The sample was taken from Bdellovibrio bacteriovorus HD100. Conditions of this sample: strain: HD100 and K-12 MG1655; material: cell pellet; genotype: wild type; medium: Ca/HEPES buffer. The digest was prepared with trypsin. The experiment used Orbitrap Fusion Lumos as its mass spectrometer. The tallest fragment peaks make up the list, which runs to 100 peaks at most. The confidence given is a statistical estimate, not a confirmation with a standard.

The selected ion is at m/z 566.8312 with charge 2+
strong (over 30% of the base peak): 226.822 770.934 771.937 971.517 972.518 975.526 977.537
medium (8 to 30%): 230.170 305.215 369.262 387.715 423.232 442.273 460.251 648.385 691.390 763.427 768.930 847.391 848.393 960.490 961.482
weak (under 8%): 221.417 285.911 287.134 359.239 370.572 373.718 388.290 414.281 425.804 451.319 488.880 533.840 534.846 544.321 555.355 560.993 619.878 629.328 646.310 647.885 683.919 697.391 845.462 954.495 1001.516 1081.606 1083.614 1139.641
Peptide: [TMTpro]-HFGQAIR, probability 0.90
PTMs: a TMTpro tag on the N-terminus; Elemental formula: C45[13C]7H82N14[15N]2O12; Calculated monoisotopic mass: 1131.6474 Da; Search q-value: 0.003; Protein match: Phospho-N-acetylmuramoyl-pentapeptide-transferase (mraY, Q6MIF7); Protein positions: 52-58; Organism: Bdellovibrio bacteriovorus; Measured neutral mass: 1131.648 Da; Stretches of unproven order: G3-Q4, I6-R7
Ion assignments:
305.215 → whole tag
359.239 → y3
387.715 → b4^2+
414.281 → a1
423.232 → b5^2+
442.273 → b1
544.321 → y5
691.390 → y6
845.462 → b5